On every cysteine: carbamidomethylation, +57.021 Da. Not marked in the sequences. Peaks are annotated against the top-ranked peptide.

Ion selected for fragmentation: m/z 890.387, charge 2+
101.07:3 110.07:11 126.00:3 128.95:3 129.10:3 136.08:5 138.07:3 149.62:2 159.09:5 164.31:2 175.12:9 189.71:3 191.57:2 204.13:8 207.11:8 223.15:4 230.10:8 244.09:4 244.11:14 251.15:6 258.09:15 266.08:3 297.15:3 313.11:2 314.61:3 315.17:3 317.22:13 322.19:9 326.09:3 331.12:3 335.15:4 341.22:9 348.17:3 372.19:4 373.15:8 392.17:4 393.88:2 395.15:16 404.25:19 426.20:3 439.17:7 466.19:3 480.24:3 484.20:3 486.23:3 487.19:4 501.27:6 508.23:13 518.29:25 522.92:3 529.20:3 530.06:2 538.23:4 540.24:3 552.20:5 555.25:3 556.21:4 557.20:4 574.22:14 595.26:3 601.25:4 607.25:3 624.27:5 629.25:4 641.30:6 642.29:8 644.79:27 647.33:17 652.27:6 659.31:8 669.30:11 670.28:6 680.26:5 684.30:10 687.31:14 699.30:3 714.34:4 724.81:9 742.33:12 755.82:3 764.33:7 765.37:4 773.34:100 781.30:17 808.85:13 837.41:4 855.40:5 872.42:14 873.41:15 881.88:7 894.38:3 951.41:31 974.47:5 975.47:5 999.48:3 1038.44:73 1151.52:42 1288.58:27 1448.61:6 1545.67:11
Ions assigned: 175.12 is y1; 335.15 is y2; 392.17 is y3; 552.20 is y4; 680.26 is y5; 781.30 is y6; 894.38 is y7; 951.41 is y8; 1038.44 is y9; 1151.52 is y10; 1288.58 is y11; 644.79 is y11^2+; 1448.61 is y12; 724.81 is y12^2+; 1545.67 is y13; 773.34 is y13^2+; 808.85 is y14^2+; 629.25 is b5; 742.33 is b6; 764.33 is y13-H2O^2+; 207.11 is a2; 601.25 is a5; 714.34 is a6; 223.15 is internal HL-CO; 230.10 is internal PC-CO; 251.15 is internal HL; 258.09 is internal PC; 395.15 is internal PCH; 508.23 is internal PCHL; 595.26 is internal PCHLS; 101.07 is imm(Q); 110.07 is imm(H); 136.08 is imm(Y)
What it could be:
* YAPCHLSGITQCGCR, 99%
PTMs: only the fixed ones
Formula: C72H114N24O23S3
Theoretical neutral mass: 1778.7651 Da
Bond coverage: 14 of 14
Neutral mass: 1778.759 Da
Residues the ladder does not order: none

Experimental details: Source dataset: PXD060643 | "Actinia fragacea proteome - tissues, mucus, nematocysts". The sample analysed here came from Actinia fragacea. Enzyme: trypsin. Measured on Q Exactive HF.